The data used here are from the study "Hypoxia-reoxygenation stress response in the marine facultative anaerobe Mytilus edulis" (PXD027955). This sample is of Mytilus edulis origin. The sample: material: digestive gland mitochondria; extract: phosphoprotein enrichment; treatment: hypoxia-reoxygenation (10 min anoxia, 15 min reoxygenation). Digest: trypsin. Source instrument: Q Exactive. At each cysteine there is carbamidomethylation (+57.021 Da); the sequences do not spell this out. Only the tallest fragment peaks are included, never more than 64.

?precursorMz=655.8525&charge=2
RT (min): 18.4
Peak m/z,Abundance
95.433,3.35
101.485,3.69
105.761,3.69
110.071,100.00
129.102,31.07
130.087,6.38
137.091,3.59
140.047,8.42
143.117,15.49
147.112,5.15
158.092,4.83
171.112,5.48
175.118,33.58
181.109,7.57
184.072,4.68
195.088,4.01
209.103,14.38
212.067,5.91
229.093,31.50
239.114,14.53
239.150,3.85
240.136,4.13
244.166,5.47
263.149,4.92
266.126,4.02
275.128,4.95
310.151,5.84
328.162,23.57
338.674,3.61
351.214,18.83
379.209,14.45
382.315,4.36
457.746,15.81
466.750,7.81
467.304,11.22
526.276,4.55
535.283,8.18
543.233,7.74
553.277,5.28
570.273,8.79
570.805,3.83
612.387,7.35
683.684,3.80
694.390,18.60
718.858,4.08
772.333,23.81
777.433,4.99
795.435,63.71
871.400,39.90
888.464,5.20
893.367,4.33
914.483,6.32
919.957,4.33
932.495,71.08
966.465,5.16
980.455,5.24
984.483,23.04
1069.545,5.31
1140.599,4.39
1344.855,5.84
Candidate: AVAHHTTASFIR (99%)
PTMs: none
Elemental formula: C58H91N19O16
Bond coverage: 6 of 11
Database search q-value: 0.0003
Source protein: 26S proteasome regulatory subunit 6B (MEDL_19570, A0A8S3R7C5)
Residues: 206-217
Annotation:
y1 +R: 175.118
y6: 694.390
y7 +T: 795.435
y8 +H: 932.495
y8^2: 466.750
y9 +H: 1069.545
y9^2: 535.283
y10 +A: 1140.599
y10^2: 570.805
b2 +AV: 171.112
b4 +AH: 379.209
y1-NH3: 158.092
y7-H2O: 777.433
y8-H2O: 914.483
y8-H2O^2: 457.746
y9-H2O^2: 526.276
a2: 143.117
a4: 351.214
int AH-CO: 181.109
int AH: 209.103
int HT: 239.114
int HH: 275.128
H immonium: 110.071